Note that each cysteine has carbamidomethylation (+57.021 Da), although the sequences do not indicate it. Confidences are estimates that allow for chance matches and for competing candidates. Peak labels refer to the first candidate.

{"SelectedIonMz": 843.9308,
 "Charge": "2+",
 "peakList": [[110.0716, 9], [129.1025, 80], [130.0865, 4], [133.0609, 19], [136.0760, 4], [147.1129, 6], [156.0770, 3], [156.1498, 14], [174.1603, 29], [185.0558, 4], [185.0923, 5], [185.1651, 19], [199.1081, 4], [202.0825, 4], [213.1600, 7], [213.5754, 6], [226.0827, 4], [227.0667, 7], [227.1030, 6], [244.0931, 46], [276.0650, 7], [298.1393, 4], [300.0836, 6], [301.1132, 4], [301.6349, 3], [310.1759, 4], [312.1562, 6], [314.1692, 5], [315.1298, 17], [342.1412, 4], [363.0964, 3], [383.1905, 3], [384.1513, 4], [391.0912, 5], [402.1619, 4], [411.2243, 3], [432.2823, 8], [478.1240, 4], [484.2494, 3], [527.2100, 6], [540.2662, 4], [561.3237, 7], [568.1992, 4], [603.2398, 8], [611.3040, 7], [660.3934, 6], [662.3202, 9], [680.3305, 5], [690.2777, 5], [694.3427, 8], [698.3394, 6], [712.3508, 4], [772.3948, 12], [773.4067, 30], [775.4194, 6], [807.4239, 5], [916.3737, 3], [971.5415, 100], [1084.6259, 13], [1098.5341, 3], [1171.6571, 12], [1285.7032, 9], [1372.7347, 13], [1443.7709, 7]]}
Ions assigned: 971.5415 = y9; 129.1025 = y1-H2O; 244.0931 = b2; 315.1298 = b3; 1084.6259 = y10; 1372.7347 = y13; 1171.6571 = y11; 1285.7032 = y12; 603.2398 = b6; 432.2823 = y4; 611.3040 = internal-PVDVEA; 561.3237 = y5; 1443.7709 = y14; 227.0667 = b2-NH3; 660.3934 = y6; 147.1129 = y1; 312.1562 = internal-PVD; 775.4194 = y7; 314.1692 = internal-VDV; 226.0827 = b2-H2O; 384.1513 = b4-H2O; 130.0865 = y1-NH3; 202.0825 = internal-SN; 540.2662 = internal-PVDVE; 402.1619 = b4; 411.2243 = internal-PVDV
Best match: DQASNSLPVDVEATLK (almost certain)
Precursor error: -0.1 ppm
Bond coverage: 11 of 15
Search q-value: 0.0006
Cleavage: one end was not made by the enzyme
Order taken from the database: D1-Q2, P8-V9, A13-L15

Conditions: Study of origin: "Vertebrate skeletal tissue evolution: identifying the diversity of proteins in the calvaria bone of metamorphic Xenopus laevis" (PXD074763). The sample material stems from Xenopus laevis. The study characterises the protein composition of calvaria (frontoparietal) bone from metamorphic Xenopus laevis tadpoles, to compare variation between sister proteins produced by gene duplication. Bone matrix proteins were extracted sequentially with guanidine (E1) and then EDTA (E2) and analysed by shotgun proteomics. Peptides were generated by digestion with trypsin. Instrument used: Q Exactive HF-X. The peak lists were processed by MaxQuant, which moves fragments of known charge to their 1+ m/z.